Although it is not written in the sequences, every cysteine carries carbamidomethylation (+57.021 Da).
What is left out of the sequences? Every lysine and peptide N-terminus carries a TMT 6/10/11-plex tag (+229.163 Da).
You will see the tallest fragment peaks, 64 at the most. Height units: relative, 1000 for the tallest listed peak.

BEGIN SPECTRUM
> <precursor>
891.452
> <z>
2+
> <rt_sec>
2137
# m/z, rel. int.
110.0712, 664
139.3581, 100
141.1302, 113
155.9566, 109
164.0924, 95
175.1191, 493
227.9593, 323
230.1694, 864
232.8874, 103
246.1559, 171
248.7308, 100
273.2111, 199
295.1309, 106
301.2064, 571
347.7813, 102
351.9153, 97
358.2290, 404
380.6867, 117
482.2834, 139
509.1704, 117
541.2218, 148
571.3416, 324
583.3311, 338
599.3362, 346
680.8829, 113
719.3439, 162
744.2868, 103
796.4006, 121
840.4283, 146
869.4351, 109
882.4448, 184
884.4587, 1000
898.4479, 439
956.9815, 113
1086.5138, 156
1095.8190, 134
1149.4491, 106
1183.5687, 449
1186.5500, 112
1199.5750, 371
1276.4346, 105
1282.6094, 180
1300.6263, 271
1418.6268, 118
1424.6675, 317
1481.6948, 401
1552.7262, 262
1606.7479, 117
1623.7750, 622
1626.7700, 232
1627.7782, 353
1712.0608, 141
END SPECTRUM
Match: AGPGSPSDATETHVAR
Estimated probability: 0.99
Theoretical neutral mass: 1780.8907 Da | Share of listed intensity explained: 67% | Bond coverage: 10 of 15 | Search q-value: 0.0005 | Protein match: Bent, isoform F (bt, D1YSG0) | Protein positions: 5255-5270 | Neutral mass: 1780.889 Da | Order not fixed by the main ion series: P3-S5, S7-D8, A9-E11
Labelled peaks:
ion	m/z
y8	884.4587
cleaved tag	230.1694
imm. H	110.0712
b1	301.2064
y1	175.1191
y11	1183.5687
b8	898.4479
b2	358.2290
y15	1481.6948
b11	1199.5750
b5	599.3362
y5	583.3311
a5	571.3416
y14	1424.6675
b12	1300.6263
a1	273.2111
p-H2O 2+	882.4448
b12-H2O	1282.6094
y2	246.1559
b13 2+	719.3439
y10	1086.5138
int(PGSPSD)	541.2218
y4	482.2834
y7-NH3	796.4006

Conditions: Species sampled: Drosophila melanogaster. Sample details: material: embryos; time: 18-24 h after egg laying; extract: anti-HA immunoprecipitation; mixed conditions: BRWD3-HA IP and Oregon-R control IP, 3 replicates each. Digestion: trypsin. Which instrument and fragmentation? Orbitrap Fusion and HCD.